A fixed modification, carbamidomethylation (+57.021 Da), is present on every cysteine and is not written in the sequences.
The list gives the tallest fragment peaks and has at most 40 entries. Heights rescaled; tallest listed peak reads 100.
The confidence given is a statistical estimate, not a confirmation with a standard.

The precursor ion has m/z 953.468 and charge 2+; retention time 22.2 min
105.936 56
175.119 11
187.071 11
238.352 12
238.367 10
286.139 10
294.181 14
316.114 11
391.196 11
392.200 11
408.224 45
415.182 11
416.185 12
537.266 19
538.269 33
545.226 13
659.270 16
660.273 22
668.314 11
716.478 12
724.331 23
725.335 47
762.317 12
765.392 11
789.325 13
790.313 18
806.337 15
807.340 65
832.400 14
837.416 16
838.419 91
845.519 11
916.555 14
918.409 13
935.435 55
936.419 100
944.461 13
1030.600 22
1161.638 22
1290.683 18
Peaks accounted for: 175.119 = y1 +R, 716.478 = y6, 845.519 = y7 +E, 916.555 = y8 +A, 1030.600 = y9 +N, 1161.638 = y10 +M, 1290.683 = y11 +E, 832.400 = y14++ +DEE, 944.461 = precursor-H2O++
Call: LEDEEEMNAELTAKKR
Assignment confidence: probable
Modifications: none
Chemical formula: C78H132N22O31S
Theoretical neutral mass: 1904.9150 Da
Matched intensity: 15%
Bond coverage: 8 of 15
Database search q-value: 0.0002
Neutral mass: 1904.921 Da
Residues the ladder does not order: L1-E2, D3-E5, L11-K15

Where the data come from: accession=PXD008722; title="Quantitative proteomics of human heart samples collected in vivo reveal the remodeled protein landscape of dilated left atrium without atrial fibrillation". Taxonomy: Homo sapiens. The protease used was trypsin. How were the spectra acquired? On Q Exactive, using HCD.